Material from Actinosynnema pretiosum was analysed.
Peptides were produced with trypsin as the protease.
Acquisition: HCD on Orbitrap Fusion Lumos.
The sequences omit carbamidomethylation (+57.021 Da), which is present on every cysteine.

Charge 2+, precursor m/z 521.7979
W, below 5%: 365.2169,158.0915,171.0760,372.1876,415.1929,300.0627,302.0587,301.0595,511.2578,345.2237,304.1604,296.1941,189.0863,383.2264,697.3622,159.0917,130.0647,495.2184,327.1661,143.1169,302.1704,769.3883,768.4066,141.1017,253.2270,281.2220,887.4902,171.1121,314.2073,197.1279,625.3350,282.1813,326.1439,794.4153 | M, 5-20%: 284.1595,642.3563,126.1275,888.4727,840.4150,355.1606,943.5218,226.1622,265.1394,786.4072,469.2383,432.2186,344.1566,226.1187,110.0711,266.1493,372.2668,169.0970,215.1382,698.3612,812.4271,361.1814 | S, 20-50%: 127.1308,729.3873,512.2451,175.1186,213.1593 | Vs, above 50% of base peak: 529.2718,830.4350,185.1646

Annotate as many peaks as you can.
175.1186 y1; 304.1604 y2; 361.1814 y3; 432.2186 y4; 529.2718 y5; 265.1394 y5²⁺; 642.3563 y6; 729.3873 y7; 830.4350 y8; 943.5218 y9; 213.1593 b2; 314.2073 b3; 158.0915 y1-NH3; 344.1566 y3-NH3; 415.1929 y4-NH3; 511.2578 y5-H2O; 512.2451 y5-NH3; 625.3350 y6-NH3; 812.4271 y8-H2O; 296.1941 b3-H2O; 383.2264 b4-H2O; 185.1646 a2; 141.1017 int PA-CO; 169.0970 int PA; 171.0760 int TS-H2O; 189.0863 int TS; 197.1279 int LT-H2O; 215.1382 int LT; 226.1187 int PAG; 282.1813 int LPA; 284.1595 int LTS-H2O; 302.1704 int LTS; 355.1606 int PAGE

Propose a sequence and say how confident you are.
VLTSLPAGER, probability 99%

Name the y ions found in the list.
y1, y2, y3, y4, y5, y6, y7, y8 and y9.

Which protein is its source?
Argininosuccinate synthase (argG, A0AA45LAH2), residues 4 to 13.

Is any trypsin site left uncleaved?
No site was missed.